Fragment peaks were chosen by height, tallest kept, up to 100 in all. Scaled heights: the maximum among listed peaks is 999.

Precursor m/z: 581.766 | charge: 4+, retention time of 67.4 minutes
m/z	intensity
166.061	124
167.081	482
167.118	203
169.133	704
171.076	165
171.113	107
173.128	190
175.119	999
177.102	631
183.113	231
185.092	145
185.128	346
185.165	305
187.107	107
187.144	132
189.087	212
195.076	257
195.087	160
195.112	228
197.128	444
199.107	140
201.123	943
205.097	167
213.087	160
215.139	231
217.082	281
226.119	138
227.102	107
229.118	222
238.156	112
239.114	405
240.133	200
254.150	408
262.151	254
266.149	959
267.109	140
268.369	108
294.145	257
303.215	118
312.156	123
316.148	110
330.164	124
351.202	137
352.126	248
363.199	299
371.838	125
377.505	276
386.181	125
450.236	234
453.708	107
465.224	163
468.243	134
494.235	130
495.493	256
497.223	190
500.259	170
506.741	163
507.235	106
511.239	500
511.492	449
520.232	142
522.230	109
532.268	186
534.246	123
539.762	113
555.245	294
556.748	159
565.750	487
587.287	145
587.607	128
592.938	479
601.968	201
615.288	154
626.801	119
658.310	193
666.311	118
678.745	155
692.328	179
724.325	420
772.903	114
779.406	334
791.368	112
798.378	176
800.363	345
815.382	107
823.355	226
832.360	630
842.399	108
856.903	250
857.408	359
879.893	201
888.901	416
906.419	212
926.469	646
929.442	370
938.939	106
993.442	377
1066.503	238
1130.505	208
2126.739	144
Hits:
#1 ALS[Phospho]PVLSEMSVHSTAM[Oxidation]SHTSR, 98%
Matched intensity: 43% | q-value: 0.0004 | Protein: Neurofilament protein (NF220, Q25388) | Residues: 758-778 | Residues the ladder does not order: A1-L2, P4-V5, S7-E8, M9-S10, T14-M16
Interpreted peaks:
  175.119 y(1)
  832.360 y(15)^2
  565.750 y(10)^2
  592.938 y(16)^3
  724.325 y(13)^2
  888.901 y(16)^2
  254.150 b(3)-H3PO4
  993.442 y(9)
  929.442 y(17)-H2O^2
  857.408 y(16)-CH4SO^2 isotope
  185.128 b(2)
  800.363 y(15)-CH4SO^2
  363.199 y(3)
  555.245 y(15)^3
  377.505 y(10)^3
  294.145 y(5)^2
  262.151 y(2)
  856.903 y(16)-CH4SO^2
  352.126 b(3)
  1066.503 y(10)-CH4SO
  823.355 y(15)-H2O^2
  906.419 y(8)
  1130.505 y(10)
  167.118 b(2)-H2O
  879.893 y(16)-H2O^2
  658.310 y(18)^3
  497.223 y(9)^2
  692.328 y(13)-CH4SO^2
  500.259 y(4)
  465.224 y(9)-CH4SO^2
  556.748 y(10)-H2O^2
  615.288 y(11)^2
  587.287 y(5)
  351.202 b(4)-H3PO4
  330.164 internal-LSE
  312.156 internal-LSE-H2O
  666.311 b(12)^2
  453.708 y(8)^2

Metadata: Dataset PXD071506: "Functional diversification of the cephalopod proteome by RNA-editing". The study's record names Homo sapiens and Doryteuthis pealeii. Enzymatic digestion was performed using trypsin. MS instrument: Orbitrap Exploris 480 | fragmentation: HCD.